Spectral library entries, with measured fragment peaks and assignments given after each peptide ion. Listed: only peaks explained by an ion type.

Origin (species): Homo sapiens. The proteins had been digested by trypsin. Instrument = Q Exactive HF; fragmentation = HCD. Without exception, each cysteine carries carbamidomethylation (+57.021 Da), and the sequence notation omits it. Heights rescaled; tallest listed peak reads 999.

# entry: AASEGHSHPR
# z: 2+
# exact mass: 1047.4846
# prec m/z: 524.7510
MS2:
mz 84.045 abund 215 <E-H2O immonium>
mz 102.055 abund 156 <E immonium>
mz 110.072 abund 508 <H immonium>
mz 112.087 abund 140 <R-NH3 immonium>
mz 115.087 abund 651 <a2>
mz 143.082 abund 529 <b2>
mz 175.119 abund 749 <y1>
mz 189.087 abund 116 <int(SE-CO)>
mz 212.103 abund 180 <b3-H2O>
mz 217.082 abund 137 <int(SE)>
mz 230.113 abund 202 <b3>
mz 255.145 abund 107 <y2-NH3>
mz 272.172 abund 999 <y2>
mz 317.165 abund 233 <y5(2+)>
mz 345.676 abund 337 <y6(2+)>
mz 401.194 abund 123 <y7-H2O(2+)>
mz 409.231 abund 360 <y3>
mz 410.194 abund 220 <y7(2+)>
mz 444.708 abund 267 <y8-H2O(2+)>
mz 453.714 abund 906 <y8(2+)>
mz 480.226 abund 141 <y9-H2O(2+)>
mz 489.230 abund 506 <y9(2+)>
mz 496.263 abund 735 <y4>
mz 515.745 abund 457 <p-H2O(2+)>
mz 553.233 abund 136 <b6>
mz 633.321 abund 384 <y5>
mz 640.263 abund 121 <b7>
mz 690.343 abund 740 <y6>
mz 749.329 abund 96 <a8>
mz 759.315 abund 104 <b8-H2O>
mz 777.328 abund 136 <b8>
mz 819.394 abund 272 <y7>
mz 906.417 abund 429 <y8>
Assignment confidence: secure, 99%